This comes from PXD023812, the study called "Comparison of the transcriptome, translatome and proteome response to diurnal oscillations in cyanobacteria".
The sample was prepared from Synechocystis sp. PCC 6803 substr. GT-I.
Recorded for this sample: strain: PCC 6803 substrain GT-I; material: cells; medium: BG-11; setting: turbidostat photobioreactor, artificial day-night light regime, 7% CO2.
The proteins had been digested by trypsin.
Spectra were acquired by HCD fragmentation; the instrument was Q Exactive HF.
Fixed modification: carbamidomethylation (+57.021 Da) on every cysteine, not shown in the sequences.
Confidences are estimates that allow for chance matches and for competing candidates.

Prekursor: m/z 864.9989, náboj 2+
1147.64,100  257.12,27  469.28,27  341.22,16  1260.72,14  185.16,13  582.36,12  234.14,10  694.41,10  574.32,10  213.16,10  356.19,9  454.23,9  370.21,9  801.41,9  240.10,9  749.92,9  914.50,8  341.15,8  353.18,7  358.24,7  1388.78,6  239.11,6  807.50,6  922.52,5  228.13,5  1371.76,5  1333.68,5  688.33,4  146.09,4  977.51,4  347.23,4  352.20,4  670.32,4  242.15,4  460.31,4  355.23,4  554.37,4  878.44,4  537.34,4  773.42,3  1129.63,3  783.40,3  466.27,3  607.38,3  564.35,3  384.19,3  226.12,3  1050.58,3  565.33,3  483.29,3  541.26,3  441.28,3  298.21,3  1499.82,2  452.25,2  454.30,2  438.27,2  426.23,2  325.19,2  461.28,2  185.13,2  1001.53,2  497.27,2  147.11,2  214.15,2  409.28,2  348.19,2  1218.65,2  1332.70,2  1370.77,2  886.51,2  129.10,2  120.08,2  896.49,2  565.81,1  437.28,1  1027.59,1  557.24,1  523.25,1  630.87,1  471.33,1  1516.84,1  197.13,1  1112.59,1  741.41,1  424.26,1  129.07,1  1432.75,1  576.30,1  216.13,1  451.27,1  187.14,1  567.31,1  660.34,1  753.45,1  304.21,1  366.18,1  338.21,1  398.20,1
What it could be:
1. IVQQLPQDISFLISK 0.99
Intensity explained: 73% | Bonds covered: 13 of 14 | Taxon: Synechocystis sp. | Precursor neutral mass: 1727.983 Da
Fragment ions: y1+ (147.11); y2+ (234.14); y3+ (347.23); y4+ (460.31); y5+ (607.38); y6+ (694.41); y7+ (807.50); y8+ (922.52); y9+ (1050.58); y10+ (1147.64); y10++ (574.32); y11+ (1260.72); y11++ (630.87); y12+ (1388.78); y13+ (1516.84); b2+ (213.16); b3+ (341.22); b4+ (469.28); b5+ (582.36); y1-H2O+ (129.10); y2-H2O+ (216.13); y10-H2O+ (1129.63); y10-NH3++ (565.81); y12-H2O+ (1370.77); y12-NH3+ (1371.76); y13-NH3+ (1499.82); y13-H2O++ (749.92); b4-H2O+ (451.27); b4-NH3+ (452.25); b5-H2O+ (564.35); b5-NH3+ (565.33); a2+ (185.16); a4+ (441.28); a5+ (554.37); int(QL-CO) (214.15); int(PQ) (226.12); int(VQ) (228.13); int(QL) (242.15); int(QQ) (257.12); int(PQD) (341.15); int(ISF) (348.19); int(VQQ) (356.19); int(QQL) (370.21); int(LPQD) (454.23); int(ISFL) (461.28); int(PQDIS) (541.26); int(PQDISF) (688.33); immonium F (120.08)